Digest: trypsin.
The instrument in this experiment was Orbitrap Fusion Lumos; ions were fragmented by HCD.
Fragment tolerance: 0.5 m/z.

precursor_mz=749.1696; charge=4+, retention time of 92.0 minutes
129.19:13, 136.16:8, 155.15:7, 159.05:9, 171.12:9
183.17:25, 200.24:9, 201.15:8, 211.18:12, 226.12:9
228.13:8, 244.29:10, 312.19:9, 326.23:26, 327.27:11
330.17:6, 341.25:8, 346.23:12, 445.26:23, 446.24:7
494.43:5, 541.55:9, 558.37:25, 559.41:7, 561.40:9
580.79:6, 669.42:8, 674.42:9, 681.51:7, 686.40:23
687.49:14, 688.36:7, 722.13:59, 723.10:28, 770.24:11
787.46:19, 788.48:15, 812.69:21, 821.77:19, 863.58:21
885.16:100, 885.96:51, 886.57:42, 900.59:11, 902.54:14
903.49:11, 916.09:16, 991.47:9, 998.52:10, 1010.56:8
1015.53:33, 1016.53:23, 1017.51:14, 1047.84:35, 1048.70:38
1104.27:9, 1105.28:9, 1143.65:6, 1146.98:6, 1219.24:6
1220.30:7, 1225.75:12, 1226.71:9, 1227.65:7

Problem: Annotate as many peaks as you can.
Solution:
346.23 → y3
445.26 → y4
558.37 → y5
686.40 → y6
900.59 → y8
1015.53 → y9
1225.75 → y11
561.40 → b4
674.42 → b5
902.54 → b7
722.13 → b12++
885.16 → b15++
1047.84 → b18++
669.42 → y6-NH3
129.19 → a1
787.46 → y7 or b6
998.52 → y9-NH3 or b8-NH3
1104.27 → y20++ or b19++
136.16 → Imm-Y
446.24 → y4 M+1
559.41 → y5 M+1
1016.53 → y9 M+1
1226.71 → y11 M+1

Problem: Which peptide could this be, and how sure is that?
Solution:
#1 RLQYLIDLGRVDPTQPIDLTQLVNGR | 99%

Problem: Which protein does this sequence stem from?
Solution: Large ribosomal subunit protein uL15m (Mrpl15, Q9CPR5), residues 99 to 124.